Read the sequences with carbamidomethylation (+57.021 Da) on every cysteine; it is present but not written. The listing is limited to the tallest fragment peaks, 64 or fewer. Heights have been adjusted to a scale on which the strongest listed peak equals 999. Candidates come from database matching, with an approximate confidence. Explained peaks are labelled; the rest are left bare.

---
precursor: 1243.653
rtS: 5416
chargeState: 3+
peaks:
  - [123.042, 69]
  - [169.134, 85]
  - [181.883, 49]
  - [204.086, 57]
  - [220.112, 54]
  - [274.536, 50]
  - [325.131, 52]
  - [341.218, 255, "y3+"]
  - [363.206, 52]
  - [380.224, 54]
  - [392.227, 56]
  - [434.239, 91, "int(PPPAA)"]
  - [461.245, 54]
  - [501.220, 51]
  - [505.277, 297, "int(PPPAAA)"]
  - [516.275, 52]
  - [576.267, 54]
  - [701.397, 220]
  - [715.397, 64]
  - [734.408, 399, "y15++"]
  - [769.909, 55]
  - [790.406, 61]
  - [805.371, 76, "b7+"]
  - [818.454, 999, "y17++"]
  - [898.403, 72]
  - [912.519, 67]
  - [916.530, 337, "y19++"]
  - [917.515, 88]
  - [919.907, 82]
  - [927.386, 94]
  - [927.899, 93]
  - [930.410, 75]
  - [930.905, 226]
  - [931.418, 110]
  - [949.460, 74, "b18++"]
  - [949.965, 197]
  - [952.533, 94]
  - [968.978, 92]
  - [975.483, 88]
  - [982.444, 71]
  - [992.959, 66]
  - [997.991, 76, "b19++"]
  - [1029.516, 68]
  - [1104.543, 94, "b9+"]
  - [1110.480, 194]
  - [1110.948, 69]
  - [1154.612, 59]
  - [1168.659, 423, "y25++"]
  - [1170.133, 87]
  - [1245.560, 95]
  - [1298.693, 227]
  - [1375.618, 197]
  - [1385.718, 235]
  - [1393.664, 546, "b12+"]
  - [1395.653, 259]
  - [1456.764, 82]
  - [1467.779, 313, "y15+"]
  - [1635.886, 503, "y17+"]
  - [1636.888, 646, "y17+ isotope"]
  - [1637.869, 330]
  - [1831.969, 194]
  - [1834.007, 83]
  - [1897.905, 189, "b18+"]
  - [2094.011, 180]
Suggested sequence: KGEDLDFWLSTTPPPAAAPVPAPSTEGLAASIVTPPK - 0.60 / none of these - 0.40

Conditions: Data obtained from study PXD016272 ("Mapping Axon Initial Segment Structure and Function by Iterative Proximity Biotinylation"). The sample derives from Rattus norvegicus. Biotin-treated DIV14 neurons expressing BirA* fusions; streptavidin bead capture, on-bead reduction, alkylation and trypsin digestion, C18 ZipTip cleanup; nanoLC on 15-cm EasySpray C18, 90-min gradient, Q Exactive Plus data-dependent top-10 HCD, spectral counting. Sample conditions: strain: Sprague-Dawley; material: primary hippocampal neurons; extract: streptavidin pull-down of biotinylated proteins. Proteins were digested with trypsin. Precursors were fragmented using HCD.